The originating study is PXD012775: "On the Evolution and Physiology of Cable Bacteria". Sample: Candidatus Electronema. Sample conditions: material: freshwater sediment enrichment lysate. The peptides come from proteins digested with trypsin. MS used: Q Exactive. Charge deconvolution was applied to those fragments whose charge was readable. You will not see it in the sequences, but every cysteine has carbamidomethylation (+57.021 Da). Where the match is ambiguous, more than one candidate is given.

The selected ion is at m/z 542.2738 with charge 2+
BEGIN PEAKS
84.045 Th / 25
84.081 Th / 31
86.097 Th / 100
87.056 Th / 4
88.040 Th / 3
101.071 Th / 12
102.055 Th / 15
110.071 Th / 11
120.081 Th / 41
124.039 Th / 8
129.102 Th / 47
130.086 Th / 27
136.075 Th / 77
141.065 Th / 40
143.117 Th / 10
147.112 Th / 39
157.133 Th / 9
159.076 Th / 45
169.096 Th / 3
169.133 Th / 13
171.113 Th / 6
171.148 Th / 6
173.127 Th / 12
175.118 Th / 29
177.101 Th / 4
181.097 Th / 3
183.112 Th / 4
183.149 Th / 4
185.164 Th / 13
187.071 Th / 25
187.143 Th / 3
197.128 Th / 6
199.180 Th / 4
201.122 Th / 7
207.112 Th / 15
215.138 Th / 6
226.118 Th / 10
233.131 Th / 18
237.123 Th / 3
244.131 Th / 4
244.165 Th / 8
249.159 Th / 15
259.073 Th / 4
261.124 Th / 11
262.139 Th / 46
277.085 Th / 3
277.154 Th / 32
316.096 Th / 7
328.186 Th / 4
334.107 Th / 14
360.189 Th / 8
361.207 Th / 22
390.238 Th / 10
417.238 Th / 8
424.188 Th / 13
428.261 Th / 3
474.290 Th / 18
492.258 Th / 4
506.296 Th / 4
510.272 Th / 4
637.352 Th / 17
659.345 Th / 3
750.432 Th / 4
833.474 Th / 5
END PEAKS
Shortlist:
  GEM(+15.99)LYLVDK [0.99]
Formula: C48H78N10O16S; Mass error: +1.2 ppm; Bonds covered: 7 of 8; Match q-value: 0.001; Source protein: Protein-disulfide isomerase (CDV28_10743, A0A521G2Y4); Location: 99-107
Peak labels: 147.112: y1 +K | 262.139: y2 +D | 361.207: y3 +V | 474.290: y4 +L | 637.352: y5 +Y | 750.432: y6 +L | 187.071: b2 +GE | 334.107: b3 +M(+15.99) | 129.102: y1-18 | 130.086: y1-17 | 244.131: y2-18 | 833.474: y7-64 | 316.096: b3-18 | 159.076: a2 | 510.272: parent-64^2+ | 233.131: internal M(+15.99)L-28 | 249.159: internal LY-28 | 259.073: internal EM(+15.99)-18 | 261.124: internal M(+15.99)L | 277.085: internal EM(+15.99) | 277.154: internal LY | 328.186: internal LVD | 390.238: internal LYL | 424.188: internal M(+15.99)LY | 84.045: imm. E-18 | 84.081: imm. K-17 | 86.097: imm. L/I | 88.040: imm. D | 102.055: imm. E | 136.075: imm. Y